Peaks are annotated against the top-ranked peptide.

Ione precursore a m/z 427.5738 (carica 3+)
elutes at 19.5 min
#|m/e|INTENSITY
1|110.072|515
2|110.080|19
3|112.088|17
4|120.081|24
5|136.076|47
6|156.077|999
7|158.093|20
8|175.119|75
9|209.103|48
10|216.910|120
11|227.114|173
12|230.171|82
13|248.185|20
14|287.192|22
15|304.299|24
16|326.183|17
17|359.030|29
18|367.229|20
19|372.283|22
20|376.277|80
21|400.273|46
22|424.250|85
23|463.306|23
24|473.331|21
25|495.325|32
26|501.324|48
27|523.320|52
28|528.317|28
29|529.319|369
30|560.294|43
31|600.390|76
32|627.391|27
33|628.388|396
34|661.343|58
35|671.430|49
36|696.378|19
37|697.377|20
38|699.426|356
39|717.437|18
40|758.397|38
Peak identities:
| m/z | ion |
|---|---|
| 175.119 | y1 +R |
| 560.294 | y4 +AQW |
| 661.343 | y5 +T |
| 758.397 | y6 +P |
| 367.229 | b1 +[TMT6plex]-H |
| 424.250 | b2 +G |
| 523.320 | b3 +V |
| 158.093 | y1-NH3 |
| 495.325 | a3 |
| 110.072 | immonium H |
| 112.088 | immonium R-NH3 |
| 230.171 | cleaved tag |
Peptide call: [TMT6plex]-HGVPTAQWR
Est. probability: 99%
Modified residues: a TMT 6/10/11-plex tag on the N-terminus
Molecular formula: C55[13C]4H90N17[15N]O14
Theoretical neutral mass: 1279.6988 Da
Precursor error: +0.6 ppm
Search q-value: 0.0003
Protein match: Trifunctional purine biosynthetic protein adenosine-3 (Gart, A6JLG8)
Taxon: Rattus norvegicus
Observed mass: 1279.700 Da
Residues the ladder does not order: A6-W8

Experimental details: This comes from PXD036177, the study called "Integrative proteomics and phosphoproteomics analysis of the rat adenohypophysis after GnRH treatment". The origin of the sample is Rattus norvegicus. The sample: material: adenohypophysis; multiplexed conditions: negative control and GnRH (gonadorelin) treated. The proteins had been digested by trypsin. MS/MS on Q Exactive HF, fragmentation by HCD.